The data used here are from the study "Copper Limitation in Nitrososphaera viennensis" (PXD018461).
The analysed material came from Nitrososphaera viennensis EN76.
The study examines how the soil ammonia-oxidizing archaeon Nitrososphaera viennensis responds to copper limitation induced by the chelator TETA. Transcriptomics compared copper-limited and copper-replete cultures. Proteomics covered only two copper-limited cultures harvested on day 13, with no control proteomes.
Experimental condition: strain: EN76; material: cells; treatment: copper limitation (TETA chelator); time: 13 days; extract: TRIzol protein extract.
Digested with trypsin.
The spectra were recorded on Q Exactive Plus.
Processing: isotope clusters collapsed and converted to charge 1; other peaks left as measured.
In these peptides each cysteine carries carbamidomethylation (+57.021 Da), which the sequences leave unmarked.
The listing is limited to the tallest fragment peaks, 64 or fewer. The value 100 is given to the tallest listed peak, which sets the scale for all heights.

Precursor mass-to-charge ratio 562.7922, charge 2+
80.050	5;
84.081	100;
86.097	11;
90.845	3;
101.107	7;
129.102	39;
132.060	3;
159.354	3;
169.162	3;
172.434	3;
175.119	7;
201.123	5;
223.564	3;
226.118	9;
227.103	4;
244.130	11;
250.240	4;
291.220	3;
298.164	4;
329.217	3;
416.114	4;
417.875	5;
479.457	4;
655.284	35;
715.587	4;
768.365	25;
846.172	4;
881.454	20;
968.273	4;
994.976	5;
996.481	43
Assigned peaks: 175.12 (y1); 655.28 (y5); 768.37 (y6); 881.45 (y7); 996.48 (y8); 244.13 (b2); 226.12 (b2-H2O); 227.10 (b2-NH3); 101.11 (a1); 329.22 (a3); 84.08 (imm(K-NH3)); 86.10 (imm(L/I))
Ranked matches:
#1 KDILGEYMR - high
Elemental formula: C49H81N13O15S
Theoretical neutral mass: 1123.5696 Da
Error: +0.2 ppm
Intensity explained: 72%
Backbone bonds with an ion: 5 of 8
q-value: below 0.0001
Protein: Putative GTP binding protein (NVIE_006170, A0A060HHK9)
Residues: 298-306
Measured neutral mass: 1123.570 Da
Stretches of unproven order: G5-M8